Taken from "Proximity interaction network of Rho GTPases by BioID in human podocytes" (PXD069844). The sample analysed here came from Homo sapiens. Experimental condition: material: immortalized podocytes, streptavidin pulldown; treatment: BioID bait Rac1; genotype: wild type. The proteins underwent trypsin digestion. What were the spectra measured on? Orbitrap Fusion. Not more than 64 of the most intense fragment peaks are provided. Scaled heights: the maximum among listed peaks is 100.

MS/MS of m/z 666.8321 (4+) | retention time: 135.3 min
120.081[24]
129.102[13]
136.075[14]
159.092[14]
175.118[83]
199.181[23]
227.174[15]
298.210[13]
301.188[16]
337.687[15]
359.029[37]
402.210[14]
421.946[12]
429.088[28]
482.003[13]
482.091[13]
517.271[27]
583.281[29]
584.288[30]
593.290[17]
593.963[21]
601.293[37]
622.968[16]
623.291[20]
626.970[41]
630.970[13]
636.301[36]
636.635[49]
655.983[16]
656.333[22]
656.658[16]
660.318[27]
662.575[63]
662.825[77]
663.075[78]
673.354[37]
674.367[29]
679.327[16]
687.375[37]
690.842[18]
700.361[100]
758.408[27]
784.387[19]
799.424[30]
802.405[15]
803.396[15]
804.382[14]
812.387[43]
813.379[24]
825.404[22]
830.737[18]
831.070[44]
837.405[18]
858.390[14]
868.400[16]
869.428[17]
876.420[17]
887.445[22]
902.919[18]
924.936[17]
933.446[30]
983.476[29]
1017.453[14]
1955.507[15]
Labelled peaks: nothing assigned
Interpretation: unidentified